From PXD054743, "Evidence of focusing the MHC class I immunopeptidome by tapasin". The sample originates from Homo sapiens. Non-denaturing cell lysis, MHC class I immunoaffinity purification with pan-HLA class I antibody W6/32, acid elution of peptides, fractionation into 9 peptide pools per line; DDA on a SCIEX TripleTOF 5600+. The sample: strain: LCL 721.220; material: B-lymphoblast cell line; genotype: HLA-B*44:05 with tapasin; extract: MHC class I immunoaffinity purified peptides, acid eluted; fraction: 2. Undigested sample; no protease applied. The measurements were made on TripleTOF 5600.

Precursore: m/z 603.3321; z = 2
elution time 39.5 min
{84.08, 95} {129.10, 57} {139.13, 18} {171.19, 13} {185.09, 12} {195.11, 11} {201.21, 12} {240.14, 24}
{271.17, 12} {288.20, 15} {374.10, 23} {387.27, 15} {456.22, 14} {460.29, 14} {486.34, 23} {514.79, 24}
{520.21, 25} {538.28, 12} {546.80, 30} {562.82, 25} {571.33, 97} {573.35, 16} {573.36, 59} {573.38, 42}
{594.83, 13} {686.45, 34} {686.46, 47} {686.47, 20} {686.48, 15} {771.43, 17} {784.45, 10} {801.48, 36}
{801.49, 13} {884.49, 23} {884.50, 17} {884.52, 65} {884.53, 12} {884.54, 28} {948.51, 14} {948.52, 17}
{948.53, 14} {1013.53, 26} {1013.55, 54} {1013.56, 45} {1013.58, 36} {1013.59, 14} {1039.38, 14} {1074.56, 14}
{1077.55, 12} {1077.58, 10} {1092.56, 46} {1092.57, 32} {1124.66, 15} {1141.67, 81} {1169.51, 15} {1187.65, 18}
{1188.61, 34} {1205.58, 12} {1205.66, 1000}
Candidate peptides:
1. KEM[+15.9949]DLSVVRL (confidence 0.90)
Modified residues: oxidation on M3; Precursor error: +0.9 ppm; Backbone bonds with an ion: 9 of 9; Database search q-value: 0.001; Protein: Nuclear factor NF-kappa-B p105 subunit (NFKB1, P19838); Location: 205-214; Measured neutral mass: 1204.650 Da
Fragment annotation: [(1205.66, "precursor"), (884.52, "y8-CH4SO"), (686.46, "y6"), (1013.56, "y9-CH4SO"), (573.38, "y5"), (801.48, "y7"), (520.21, "b4"), (486.34, "y4"), (948.52, "y8"), (387.27, "y3"), (288.20, "y2"), (1074.56, "b9"), (271.17, "y2-NH3"), (1077.55, "y9"), (784.45, "y7-NH3")]